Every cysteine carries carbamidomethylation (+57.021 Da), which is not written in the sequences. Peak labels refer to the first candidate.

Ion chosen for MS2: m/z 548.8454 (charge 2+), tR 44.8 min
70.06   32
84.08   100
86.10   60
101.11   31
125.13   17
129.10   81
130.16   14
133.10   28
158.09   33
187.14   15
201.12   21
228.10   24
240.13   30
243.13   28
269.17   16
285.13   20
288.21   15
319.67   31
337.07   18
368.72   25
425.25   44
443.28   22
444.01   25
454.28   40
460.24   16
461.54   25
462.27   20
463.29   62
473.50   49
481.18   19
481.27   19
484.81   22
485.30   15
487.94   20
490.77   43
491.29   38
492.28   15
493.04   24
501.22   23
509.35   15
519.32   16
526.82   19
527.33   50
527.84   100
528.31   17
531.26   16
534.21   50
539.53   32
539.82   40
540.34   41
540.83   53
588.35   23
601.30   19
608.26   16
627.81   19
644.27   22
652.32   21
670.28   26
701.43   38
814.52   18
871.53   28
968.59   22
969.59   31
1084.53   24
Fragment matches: immonium K-NH3 at 84.08; immonium L/I at 86.10; p-NH3^2 isotope at 540.83; p-NH3^2 at 540.34; y5 at 701.43; immonium P at 70.06; a1 at 101.11; y7 at 871.53; y4 at 588.35; y8 at 968.59; y6 at 814.52; y2 at 288.21; b5 at 509.35
Peptide matches:
1. KPGLLEK(+43.01)LR 0.75
Measured neutral mass: 1095.676 Da

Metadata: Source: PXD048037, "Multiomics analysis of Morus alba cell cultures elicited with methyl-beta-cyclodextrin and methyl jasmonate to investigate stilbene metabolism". The sample comes from Morus alba. The sample: material: suspension culture cells; extract: total protein, phenol extraction, tryptic digest. The proteins had been digested by trypsin. Fragment spectra were generated by CID and measured on 6550 iFunnel Q-TOF LC/MS.